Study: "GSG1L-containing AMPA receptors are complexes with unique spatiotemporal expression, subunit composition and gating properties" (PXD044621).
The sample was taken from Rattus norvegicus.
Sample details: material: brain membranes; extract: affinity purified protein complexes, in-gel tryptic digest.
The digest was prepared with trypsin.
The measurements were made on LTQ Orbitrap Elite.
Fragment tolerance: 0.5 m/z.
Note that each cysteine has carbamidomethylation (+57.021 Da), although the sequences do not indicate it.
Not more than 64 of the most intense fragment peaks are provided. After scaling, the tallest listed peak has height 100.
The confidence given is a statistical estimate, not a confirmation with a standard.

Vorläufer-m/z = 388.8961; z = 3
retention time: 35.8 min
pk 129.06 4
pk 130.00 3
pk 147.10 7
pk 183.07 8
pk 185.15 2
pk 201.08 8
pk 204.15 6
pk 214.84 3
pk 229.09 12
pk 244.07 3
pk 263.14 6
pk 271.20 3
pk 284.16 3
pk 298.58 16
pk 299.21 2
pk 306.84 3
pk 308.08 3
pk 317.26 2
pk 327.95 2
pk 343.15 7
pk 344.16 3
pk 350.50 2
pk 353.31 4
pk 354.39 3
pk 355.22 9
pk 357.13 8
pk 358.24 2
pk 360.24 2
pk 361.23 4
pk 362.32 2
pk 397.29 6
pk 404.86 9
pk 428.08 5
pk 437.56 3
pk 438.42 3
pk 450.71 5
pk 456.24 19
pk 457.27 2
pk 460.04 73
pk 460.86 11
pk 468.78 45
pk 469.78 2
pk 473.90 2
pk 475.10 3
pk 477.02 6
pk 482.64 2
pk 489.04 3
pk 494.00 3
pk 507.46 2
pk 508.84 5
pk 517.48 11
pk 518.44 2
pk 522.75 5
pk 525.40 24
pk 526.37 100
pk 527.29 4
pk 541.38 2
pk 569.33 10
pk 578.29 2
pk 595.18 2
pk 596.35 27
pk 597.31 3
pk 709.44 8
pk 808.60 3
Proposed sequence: LDQVIAGAIHK [0.99]
Chemical formula: C52H89N15O15
Theoretical neutral mass: 1163.6663 Da
Precursor error: +0.2 ppm
Matched intensity: 61%
Observed mass: 1163.666 Da
Order not shown by the fragments: G7-A8
Assigned peaks: 129.06 [y1-H2O], 147.10 [y1], 201.08 [a2], 229.09 [b2], 263.14 [y5++], 284.16 [y2], 298.58 [y6++], 355.22 [y7++], 357.13 [b3], 358.24 [b3 isotope], 397.29 [y3], 404.86 [y8++], 456.24 [b4], 457.27 [b4 isotope], 468.78 [y9++], 517.48 [y10-H2O++], 525.40 [y5], 526.37 [y10++], 569.33 [b5], 596.35 [y6], 597.31 [y6 isotope], 709.44 [y7], 808.60 [y8]